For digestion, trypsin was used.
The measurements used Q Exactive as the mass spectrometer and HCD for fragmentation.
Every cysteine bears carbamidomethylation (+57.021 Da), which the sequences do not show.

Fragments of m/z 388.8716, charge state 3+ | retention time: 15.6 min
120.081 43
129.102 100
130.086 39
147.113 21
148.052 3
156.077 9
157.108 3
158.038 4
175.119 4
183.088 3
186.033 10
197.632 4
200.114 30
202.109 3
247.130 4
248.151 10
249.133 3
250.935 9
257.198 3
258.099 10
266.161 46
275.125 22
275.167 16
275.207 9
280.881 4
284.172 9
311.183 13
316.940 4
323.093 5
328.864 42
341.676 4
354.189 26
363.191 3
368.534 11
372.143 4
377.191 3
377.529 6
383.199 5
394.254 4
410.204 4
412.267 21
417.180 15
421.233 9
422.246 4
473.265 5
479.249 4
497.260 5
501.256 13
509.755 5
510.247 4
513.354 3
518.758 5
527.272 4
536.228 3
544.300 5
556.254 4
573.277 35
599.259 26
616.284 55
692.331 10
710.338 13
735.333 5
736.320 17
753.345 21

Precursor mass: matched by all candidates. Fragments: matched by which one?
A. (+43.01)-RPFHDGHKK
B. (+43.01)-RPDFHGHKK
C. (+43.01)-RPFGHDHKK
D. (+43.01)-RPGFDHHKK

(+43.01)-RPGFDHHKK, candidate D.

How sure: high
Ion assignments: 147.113 [y1], 275.207 [y2], 412.267 [y3], 275.167 [y4++], 200.114 [b1], 354.189 [b3], 501.256 [b4], 616.284 [b5], 753.345 [b6], 509.755 [b8++], 129.102 [y1-H2O], 130.086 [y1-NH3], 257.198 [y2-H2O], 394.254 [y3-H2O], 599.259 [b5-NH3], 735.333 [b6-H2O], 736.320 [b6-NH3], 473.265 [a4], 383.199 [prec-NH3+++], 247.130 [int HH-CO], 266.161 [int HK], 275.125 [int HH], 417.180 [int PGFD], 120.081 [imm. F]